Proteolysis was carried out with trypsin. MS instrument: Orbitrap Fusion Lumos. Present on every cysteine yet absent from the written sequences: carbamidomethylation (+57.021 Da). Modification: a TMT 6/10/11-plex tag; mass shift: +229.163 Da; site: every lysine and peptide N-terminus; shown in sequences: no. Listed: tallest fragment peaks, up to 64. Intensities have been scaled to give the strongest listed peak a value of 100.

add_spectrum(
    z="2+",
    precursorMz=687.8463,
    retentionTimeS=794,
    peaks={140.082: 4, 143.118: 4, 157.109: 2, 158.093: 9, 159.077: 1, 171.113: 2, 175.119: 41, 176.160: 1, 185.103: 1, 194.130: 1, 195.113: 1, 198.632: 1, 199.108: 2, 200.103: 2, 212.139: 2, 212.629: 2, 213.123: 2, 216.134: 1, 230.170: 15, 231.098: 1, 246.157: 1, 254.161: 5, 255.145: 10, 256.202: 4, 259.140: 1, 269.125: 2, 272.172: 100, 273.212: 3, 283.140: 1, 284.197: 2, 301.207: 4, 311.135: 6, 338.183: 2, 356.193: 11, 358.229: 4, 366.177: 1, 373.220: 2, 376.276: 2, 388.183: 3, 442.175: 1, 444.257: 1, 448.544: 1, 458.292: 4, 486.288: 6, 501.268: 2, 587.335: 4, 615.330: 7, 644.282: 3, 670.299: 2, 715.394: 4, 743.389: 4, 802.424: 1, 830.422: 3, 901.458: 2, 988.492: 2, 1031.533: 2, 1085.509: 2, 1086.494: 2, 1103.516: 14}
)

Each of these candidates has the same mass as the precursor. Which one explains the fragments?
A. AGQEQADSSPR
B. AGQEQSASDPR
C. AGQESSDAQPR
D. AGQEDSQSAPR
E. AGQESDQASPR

The answer is B, AGQEQSASDPR. Matches among the b and y ions: 8 for A, 11 for B, 7 for C, 7 for D and 7 for E.

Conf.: confident
Fragment assignments: 157.11 y1-18, 158.09 y1-17, 159.08 SA internal, 175.12 y1, 230.17 tag ion, 254.16 y2-18, 255.15 y2-17, 272.17 y2, 273.21 a1, 301.21 b1, 358.23 b2, 458.29 a3, 486.29 b3, 587.34 a4, 615.33 b4, 715.39 a5, 743.39 b5, 802.42 a6, 830.42 b6, 901.46 b7, 988.49 b8, 1085.51 b9-18, 1086.49 b9-17, 1103.52 b9